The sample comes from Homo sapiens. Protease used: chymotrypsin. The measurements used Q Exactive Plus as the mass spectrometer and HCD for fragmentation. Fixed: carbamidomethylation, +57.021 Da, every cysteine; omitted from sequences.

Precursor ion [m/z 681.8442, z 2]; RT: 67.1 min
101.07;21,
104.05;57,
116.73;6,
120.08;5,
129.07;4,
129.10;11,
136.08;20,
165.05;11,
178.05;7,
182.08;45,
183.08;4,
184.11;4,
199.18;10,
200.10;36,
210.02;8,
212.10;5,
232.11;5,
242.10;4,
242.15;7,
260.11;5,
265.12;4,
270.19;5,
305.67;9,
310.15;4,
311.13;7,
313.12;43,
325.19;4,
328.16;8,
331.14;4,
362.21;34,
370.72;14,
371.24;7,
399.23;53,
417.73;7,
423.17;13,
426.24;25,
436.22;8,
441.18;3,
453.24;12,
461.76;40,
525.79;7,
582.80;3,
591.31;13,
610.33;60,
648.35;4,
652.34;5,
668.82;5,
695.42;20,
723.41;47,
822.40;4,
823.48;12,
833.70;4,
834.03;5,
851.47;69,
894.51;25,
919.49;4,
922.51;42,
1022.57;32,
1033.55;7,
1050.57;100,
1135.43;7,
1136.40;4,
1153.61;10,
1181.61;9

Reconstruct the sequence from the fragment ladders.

Precursor m/z = 681.8442, charge = 2+, neutral mass = 1361.674 Da.

The y series goes from the C-terminus, and its starting value is water plus a proton (19.018):
y1 182.08: +163.06 = Y
y2 313.12: +131.04 = M
y3 441.18: +128.06 = Q
Whole peptide (MH+) minus the last y ion: 921.50 = an unread stretch

b ions: N-terminus first, starting mass one proton (1.007):
b2 270.19: +269.18 = a gap, perhaps L/I + R
b3 399.23: +129.04 = E
b5 610.33: +211.10 = a gap, perhaps N + P
b6 723.41: +113.08 = L/I
b7 851.47: +128.06 = Q
b8 922.51: +71.04 = A
b9 1050.57: +128.06 = Q
b10 1181.61: +131.04 = M
Last b ion to whole peptide (MH+, less water): 163.06 = Y

From these steps alone: [269.18]E[211.10]LQAQMY. Leu and Ile weigh the same, so both are written L.

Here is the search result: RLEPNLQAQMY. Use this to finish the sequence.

- RL: calculated 269.185, observed 269.18
- PN: calculated 211.096, observed 211.10
Peptide mass: 1361.676 Da (calculated).

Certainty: very high, 99%
Assignments:
1050.57 → b9
851.47 → b7
610.33 → b5
104.05 → immonium M
399.23 → b3
723.41 → b6
182.08 → y1
313.12 → y2
922.51 → b8
461.76 → b8^2
200.10 → internal-QA
362.21 → b6^2
1022.57 → a9
894.51 → a8
426.24 → b7^2
101.07 → immonium Q
695.42 → a6
136.08 → immonium Y
591.31 → b10^2
423.17 → y3-H2O
453.24 → b8-NH3^2
1153.61 → a10
1181.61 → b10
305.67 → b5^2
328.16 → internal-QAQ
417.73 → b7-NH3^2
1033.55 → b9-NH3
242.15 → internal-LQ
371.24 → a3
525.79 → b9^2
270.19 → b2
652.34 → internal-PNLQAQ
260.11 → internal-QM
212.10 → internal-PN
232.11 → internal-QM-CO
331.14 → internal-AQM
184.11 → internal-PN-CO
325.19 → internal-PNL
582.80 → b10-NH3^2
441.18 → y3